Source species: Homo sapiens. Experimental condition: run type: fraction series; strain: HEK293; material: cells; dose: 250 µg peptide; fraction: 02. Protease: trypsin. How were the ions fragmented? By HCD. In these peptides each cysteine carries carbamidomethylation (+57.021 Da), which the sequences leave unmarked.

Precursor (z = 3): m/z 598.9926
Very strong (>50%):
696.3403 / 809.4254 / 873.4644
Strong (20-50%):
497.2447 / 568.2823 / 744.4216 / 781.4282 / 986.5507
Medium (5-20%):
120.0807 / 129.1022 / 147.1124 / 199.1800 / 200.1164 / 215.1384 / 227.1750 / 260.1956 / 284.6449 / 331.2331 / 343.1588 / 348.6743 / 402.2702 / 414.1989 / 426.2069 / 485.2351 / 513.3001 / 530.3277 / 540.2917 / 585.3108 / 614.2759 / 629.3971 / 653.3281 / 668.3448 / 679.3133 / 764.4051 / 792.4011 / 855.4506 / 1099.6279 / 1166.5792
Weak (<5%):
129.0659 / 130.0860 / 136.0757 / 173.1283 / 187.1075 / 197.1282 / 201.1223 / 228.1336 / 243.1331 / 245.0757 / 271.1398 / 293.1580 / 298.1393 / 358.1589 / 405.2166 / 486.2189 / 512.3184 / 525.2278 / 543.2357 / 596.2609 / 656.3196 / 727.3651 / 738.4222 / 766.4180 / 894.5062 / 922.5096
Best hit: [Carbamyl]-RPEAAQLLEDVQAALK - 99%
Formula: C77H131N23O26
Mass error: -4.2 ppm
Cleavages seen: 14 of 15
From protein: Cysteine--tRNA ligase, cytoplasmic (CARS1, P49589)
Location: 119-134
Order not fixed by the main ion series: P2-E3
Peak identities: y(1)-H2O 129.1022, y(1)-NH3 130.0860, y(1) 147.1124, internal LL-CO 199.1800, b(1) 200.1164, internal LE-CO 215.1384, internal LL 227.1750, internal VQ 228.1336, internal LE 243.1331, internal ED 245.0757, y(2) 260.1956, internal AAQ 271.1398, b(5) 2+ 284.6449, internal PEA 298.1393, y(3) 331.2331, internal DVQ 343.1588, b(6) 2+ 348.6743, internal LED 358.1589, y(4) 402.2702, b(7) 2+ 405.2166, internal DVQA 414.1989, b(3) 426.2069, b(4) 497.2447, y(5)-NH3 513.3001, y(5) 530.3277, b(5) 568.2823, y(6) 629.3971, a(6) 668.3448, b(6)-NH3 679.3133, b(6) 696.3403, y(7) 744.4216, a(7) 781.4282, b(7)-NH3 792.4011, b(7) 809.4254, y(8)-H2O 855.4506, y(8) 873.4644, b(8) 922.5096, y(9) 986.5507, y(10) 1099.6279, b(10) 1166.5792